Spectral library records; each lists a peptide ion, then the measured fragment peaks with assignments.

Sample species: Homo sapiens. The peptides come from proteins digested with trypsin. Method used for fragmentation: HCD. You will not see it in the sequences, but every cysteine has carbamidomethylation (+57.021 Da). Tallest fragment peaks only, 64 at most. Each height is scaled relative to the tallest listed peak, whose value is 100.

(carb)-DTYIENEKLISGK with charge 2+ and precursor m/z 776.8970
110.072 : 8; 112.051 : 38; 129.103 : 48 [y1-H2O]; 130.086 : 9 [y1-NH3]; 132.077 : 7; 136.062 : 49; 136.075 : 99 [immonium Y]; 147.113 : 22 [y1];
152.057 : 100; 152.069 : 5; 153.041 : 4; 159.041 : 6 [b1]; 171.077 : 4; 175.119 : 7; 201.124 : 5 [int(IS)]; 204.135 : 17 [y2];
217.082 : 7; 226.083 : 17 [int(EN-H2O)]; 226.119 : 7; 237.123 : 18 [int(TY-CO)]; 240.134 : 6; 242.078 : 23 [b2-H2O]; 243.109 : 17; 244.093 : 6 [int(EN)];
244.138 : 4; 249.161 : 15; 260.088 : 56 [b2]; 265.118 : 7 [int(TY)]; 291.167 : 46 [y3]; 312.050 : 17; 314.146 : 4; 330.059 : 5;
354.230 : 4; 362.137 : 5; 377.144 : 14; 395.156 : 8 [a3]; 404.250 : 17 [y4]; 405.139 : 27 [b3-H2O]; 423.151 : 29 [b3]; 485.279 : 5;
500.779 : 4; 517.336 : 8 [y5]; 536.238 : 6 [b4]; 565.826 : 9 [y10^2]; 593.350 : 8; 596.307 : 8; 598.362 : 6; 614.319 : 16;
645.430 : 8 [y6]; 661.542 : 4; 704.963 : 4; 709.384 : 6; 713.397 : 5; 727.401 : 9; 744.369 : 5; 888.519 : 9 [y8];
985.586 : 4; 1000.544 : 6 [y9-NH3]; 1004.538 : 5; 1017.551 : 28 [y9]; 1018.570 : 16; 1100.596 : 6; 1130.641 : 19 [y10]; 1544.075 : 5
Probability: 0.99